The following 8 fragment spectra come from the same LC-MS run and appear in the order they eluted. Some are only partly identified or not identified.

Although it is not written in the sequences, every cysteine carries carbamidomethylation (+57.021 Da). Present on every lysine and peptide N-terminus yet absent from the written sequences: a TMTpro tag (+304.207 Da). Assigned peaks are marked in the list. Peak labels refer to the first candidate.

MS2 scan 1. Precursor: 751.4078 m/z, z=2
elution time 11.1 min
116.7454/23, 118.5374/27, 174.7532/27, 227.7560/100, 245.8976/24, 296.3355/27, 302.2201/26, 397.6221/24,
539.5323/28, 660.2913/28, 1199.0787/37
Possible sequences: unassigned

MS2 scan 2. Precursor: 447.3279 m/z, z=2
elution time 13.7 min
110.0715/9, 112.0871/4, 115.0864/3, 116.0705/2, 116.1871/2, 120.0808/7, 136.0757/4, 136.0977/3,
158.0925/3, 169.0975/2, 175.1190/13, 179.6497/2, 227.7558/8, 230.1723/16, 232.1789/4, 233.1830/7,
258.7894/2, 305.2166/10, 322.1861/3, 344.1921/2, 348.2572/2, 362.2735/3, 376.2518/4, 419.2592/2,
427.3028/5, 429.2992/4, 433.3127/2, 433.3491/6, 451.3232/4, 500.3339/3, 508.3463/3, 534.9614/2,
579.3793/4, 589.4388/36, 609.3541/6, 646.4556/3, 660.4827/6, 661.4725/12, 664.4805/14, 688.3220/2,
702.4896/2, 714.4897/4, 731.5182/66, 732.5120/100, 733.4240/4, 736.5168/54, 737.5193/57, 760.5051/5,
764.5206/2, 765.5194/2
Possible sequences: unassigned

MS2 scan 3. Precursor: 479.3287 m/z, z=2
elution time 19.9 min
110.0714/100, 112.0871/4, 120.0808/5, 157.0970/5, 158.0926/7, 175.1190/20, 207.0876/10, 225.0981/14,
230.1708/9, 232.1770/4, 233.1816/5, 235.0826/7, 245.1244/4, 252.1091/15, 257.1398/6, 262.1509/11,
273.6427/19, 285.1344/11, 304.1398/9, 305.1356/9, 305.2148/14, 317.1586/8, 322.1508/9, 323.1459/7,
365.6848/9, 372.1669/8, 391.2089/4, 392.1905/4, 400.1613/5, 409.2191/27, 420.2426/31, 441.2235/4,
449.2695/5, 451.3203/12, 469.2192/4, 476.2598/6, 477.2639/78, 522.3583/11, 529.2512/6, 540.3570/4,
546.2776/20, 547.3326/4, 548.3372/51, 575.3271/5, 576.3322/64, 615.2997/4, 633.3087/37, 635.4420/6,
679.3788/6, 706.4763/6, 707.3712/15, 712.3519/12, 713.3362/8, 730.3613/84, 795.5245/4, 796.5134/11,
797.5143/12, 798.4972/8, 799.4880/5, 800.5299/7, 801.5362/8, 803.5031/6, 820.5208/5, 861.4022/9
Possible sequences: unknown

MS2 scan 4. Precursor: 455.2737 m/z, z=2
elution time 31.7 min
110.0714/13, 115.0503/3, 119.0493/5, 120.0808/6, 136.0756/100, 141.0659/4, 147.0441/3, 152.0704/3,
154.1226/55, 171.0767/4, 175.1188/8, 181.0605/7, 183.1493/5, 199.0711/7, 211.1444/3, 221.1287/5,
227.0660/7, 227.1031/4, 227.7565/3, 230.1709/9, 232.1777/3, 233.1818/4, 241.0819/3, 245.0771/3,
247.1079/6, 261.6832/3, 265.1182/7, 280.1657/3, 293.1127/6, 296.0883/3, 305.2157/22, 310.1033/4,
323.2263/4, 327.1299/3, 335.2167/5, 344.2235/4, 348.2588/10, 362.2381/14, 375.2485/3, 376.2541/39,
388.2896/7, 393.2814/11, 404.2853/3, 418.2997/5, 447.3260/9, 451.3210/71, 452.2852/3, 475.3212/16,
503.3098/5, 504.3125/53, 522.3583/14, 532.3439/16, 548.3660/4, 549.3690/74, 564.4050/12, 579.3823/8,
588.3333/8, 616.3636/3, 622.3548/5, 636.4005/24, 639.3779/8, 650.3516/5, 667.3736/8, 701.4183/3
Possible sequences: no peptide assigned

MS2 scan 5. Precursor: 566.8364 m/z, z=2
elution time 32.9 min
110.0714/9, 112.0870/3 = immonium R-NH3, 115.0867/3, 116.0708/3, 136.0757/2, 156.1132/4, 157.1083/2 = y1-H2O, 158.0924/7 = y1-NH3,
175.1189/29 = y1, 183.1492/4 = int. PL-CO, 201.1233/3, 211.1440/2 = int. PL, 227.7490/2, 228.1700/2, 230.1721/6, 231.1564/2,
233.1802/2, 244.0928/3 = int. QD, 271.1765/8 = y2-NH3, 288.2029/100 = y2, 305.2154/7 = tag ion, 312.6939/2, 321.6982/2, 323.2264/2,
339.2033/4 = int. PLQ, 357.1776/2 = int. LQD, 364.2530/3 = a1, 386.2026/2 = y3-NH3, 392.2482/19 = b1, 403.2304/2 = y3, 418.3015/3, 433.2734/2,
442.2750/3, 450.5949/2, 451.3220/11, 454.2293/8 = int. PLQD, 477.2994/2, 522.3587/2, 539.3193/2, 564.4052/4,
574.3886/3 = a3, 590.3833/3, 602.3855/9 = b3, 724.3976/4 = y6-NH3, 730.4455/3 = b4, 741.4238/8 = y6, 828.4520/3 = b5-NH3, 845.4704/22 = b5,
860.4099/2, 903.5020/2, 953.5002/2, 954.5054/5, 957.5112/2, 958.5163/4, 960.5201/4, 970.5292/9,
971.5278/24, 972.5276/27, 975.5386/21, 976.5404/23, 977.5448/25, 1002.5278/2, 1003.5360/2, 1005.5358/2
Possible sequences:
- SPLQDLR, favoured, 65%

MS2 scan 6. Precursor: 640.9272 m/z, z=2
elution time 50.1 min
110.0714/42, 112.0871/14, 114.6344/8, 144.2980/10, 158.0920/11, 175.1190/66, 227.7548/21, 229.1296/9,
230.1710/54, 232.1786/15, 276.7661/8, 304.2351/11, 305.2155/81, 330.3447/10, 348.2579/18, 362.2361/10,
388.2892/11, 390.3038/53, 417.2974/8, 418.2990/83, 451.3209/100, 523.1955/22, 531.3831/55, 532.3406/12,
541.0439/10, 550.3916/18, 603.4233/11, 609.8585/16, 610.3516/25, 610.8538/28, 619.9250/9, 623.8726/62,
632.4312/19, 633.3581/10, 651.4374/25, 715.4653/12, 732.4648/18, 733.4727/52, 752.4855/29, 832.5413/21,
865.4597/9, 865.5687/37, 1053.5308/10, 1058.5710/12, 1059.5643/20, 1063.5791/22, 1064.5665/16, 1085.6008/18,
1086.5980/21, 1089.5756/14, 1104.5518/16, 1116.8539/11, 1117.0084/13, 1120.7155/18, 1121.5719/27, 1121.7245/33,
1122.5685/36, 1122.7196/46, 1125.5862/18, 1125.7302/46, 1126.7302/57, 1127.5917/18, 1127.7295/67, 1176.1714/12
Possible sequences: unidentified

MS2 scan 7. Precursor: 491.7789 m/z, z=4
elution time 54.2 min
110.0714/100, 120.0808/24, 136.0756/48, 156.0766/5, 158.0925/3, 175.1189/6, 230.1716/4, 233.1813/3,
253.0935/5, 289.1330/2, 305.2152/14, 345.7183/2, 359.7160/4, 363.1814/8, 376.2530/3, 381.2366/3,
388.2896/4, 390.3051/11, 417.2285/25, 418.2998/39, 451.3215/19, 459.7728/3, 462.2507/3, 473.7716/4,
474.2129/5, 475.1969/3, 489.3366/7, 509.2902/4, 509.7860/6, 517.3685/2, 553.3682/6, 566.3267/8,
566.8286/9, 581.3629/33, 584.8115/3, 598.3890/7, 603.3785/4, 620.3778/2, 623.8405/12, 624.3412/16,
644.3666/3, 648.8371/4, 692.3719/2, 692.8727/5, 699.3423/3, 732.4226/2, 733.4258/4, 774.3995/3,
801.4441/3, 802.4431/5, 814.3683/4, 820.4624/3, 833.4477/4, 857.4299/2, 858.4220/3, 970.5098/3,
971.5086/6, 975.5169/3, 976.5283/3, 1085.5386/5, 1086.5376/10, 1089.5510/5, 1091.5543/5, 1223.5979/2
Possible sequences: no reliable match

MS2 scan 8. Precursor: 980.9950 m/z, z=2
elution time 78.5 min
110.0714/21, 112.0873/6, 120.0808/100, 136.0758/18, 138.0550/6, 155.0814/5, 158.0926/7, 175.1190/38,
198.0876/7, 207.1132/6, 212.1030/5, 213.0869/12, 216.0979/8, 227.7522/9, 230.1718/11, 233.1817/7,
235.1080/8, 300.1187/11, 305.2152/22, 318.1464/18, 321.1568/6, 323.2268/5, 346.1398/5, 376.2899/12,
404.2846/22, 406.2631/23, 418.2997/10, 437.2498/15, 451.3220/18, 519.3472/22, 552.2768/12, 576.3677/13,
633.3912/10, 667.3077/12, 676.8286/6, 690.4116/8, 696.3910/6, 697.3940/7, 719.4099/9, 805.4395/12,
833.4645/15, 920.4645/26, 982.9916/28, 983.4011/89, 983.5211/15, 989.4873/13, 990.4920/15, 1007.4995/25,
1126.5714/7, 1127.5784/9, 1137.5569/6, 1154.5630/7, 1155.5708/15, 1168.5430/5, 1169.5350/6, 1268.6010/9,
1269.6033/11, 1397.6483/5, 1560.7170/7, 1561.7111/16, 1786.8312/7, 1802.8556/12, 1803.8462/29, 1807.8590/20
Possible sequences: not identified

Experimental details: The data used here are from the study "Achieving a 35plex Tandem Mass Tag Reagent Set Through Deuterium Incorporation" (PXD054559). The sample comes from Homo sapiens. Experimental condition: material: cells. Digestion was done with trypsin. MS/MS fragmentation: HCD.